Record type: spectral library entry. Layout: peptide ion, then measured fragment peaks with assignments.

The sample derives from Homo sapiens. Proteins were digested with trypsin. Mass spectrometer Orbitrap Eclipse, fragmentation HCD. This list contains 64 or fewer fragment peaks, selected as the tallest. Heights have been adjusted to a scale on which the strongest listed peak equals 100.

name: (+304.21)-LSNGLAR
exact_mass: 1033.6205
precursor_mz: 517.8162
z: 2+
mz_values: [112.087, 114.066, 116.070, 158.092, 175.118, 181.608, 181.614, 229.129, 230.169, 246.155, 259.103, 285.155, 301.184, 305.213, 310.189, 327.165, 338.700, 342.213, 344.192, 372.187, 390.302, 399.234, 416.260, 418.297, 419.256, 487.318, 496.805, 505.329, 508.811, 509.303, 513.276, 530.303, 600.309, 617.334, 619.371, 676.392, 730.418, 744.455, 761.481, 772.449, 787.439, 789.476, 802.451, 805.461, 845.457, 856.464, 859.476, 860.467, 860.511, 861.482, 862.482, 873.487, 874.487, 877.498, 878.502, 879.506, 880.554, 902.483, 903.486, 904.489, 905.493, 906.496, 907.500, 908.502]
intensity_values: [1, 2, 1, 5, 28, 2, 1, 8, 6, 2, 2, 1, 3, 4, 1, 2, 6, 1, 1, 2, 3, 2, 4, 9, 3, 1, 2, 4, 6, 4, 4, 2, 2, 9, 4, 30, 3, 1, 7, 2, 2, 16, 2, 11, 1, 4, 3, 2, 5, 6, 13, 22, 37, 45, 52, 100, 1, 2, 2, 3, 4, 5, 6, 6]
ion: ["Imm-R-NH3", null, null, "y1-NH3", "y1", null, null, "y2-NH3", null, "y2", "int(SNG)", "int(NGL)", null, "intact tag", null, null, null, "y3-NH3", null, "int(SNGL)", "a1", "y4-NH3", "y4", "b1", null, "b2-H2O", null, "b2", "precursor-H2O 2+", "precursor-NH3 2+", "y5-NH3", "y5", "y6-NH3", "y6", "b3", "b4", null, null, "a5", "b5-NH3", null, "b5", null, null, null, null, null, null, "b6", null, null, null, null, null, null, null, null, null, null, null, null, null, null, null]
Chance of being right: 99%

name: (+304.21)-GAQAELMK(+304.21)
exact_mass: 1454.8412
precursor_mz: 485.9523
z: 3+
mz_values: [110.071, 148.845, 148.855, 148.860, 148.865, 148.870, 148.874, 155.081, 169.133, 173.091, 175.118, 181.612, 183.075, 197.127, 201.086, 215.138, 217.136, 225.652, 230.169, 233.179, 267.171, 267.681, 281.168, 288.202, 305.213, 312.117, 316.686, 323.223, 333.208, 342.181, 362.234, 388.286, 404.281, 405.276, 418.296, 432.268, 433.271, 450.297, 450.315, 451.318, 517.365, 533.334, 534.282, 544.303, 546.297, 552.365, 560.326, 561.329, 581.355, 582.358, 604.371, 615.339, 630.448, 631.361, 632.366, 695.441, 701.486, 733.413, 744.382, 760.405, 761.408, 824.483, 846.495, 874.491]
intensity_values: [5, 2, 2, 5, 4, 2, 2, 2, 7, 2, 3, 6, 2, 2, 12, 5, 5, 2, 9, 3, 2, 2, 21, 2, 11, 2, 12, 4, 3, 3, 12, 4, 4, 7, 4, 2, 41, 21, 2, 100, 5, 8, 2, 2, 4, 3, 3, 76, 3, 75, 8, 4, 2, 3, 51, 22, 2, 11, 3, 3, 84, 5, 2, 8]
ion: [null, null, null, null, null, null, null, null, null, "int(AE-CO)", null, null, "int(AE-H2O)", null, "int(AE)", null, null, null, null, null, null, null, null, null, "intact tag", null, null, null, null, null, "b1", null, null, "a2", null, null, "b2", null, null, "y1", null, "a3", null, "b3-NH3", null, null, null, "b3", null, "y2", "a4", "b4-NH3", null, null, "b4", "y3", null, "a5", "b5-NH3", null, "b5", "y4", "a6", "b6"]
Chance of being right: 99%